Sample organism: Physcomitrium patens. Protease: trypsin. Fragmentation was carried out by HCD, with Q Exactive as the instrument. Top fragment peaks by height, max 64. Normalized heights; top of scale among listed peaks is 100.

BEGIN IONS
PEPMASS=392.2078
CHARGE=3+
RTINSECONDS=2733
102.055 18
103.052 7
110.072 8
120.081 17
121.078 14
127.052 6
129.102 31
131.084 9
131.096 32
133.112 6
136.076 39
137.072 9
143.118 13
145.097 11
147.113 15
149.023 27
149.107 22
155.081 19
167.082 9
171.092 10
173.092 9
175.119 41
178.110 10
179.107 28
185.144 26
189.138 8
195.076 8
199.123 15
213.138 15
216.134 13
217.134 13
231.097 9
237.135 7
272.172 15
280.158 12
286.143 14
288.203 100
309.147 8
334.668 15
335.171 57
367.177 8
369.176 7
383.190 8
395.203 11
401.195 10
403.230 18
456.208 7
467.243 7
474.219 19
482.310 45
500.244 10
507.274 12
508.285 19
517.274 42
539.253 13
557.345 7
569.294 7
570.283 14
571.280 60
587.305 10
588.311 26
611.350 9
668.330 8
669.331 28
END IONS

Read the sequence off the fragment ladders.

The precursor at m/z 392.2078 with charge 3+ has a neutral mass of 1173.602 Da.

y series (read from the C-terminus; start 19.018, water plus a proton):
y1 175.119: +156.101 = R
y2 288.203: +113.084 = L/I
y3 403.230: +115.027 = D
y4 517.274: +114.044 = N
y5 588.311: +71.037 = A
From the final y ion to the whole peptide (MH+): 586.30 = residues not identified by this step

The b ions, taken from the N-terminus, build up from a proton (1.007):
b2 216.134: +215.127 = possibly K + S (order not shown)
b4 474.219: +258.085 = maybe E + E
b5 587.305: +113.086 = L/I

The steps fix [gap 215.127][gap 258.085]LANDLR, where a mass stands for residues that they leave open. Read L as L or I.

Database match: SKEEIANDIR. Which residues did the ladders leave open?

215.127 = SK (calculated 215.127)
258.085 = EE (calculated 258.085)
Peptide mass: 1173.599 Da (calculated).

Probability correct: 99%
Fragment assignments: imm(E) 102.055 | b3²⁺ 173.092 | y1 175.119 | b2 216.134 | y5-NH3²⁺ 286.143 | y2 288.203 | y3 403.230 | b4-H2O 456.208 | b4 474.219 | y4-NH3 500.244 | y4 517.274 | b5-H2O 569.294 | b5-NH3 570.283 | y5-NH3 571.280 | b5 587.305 | y5 588.311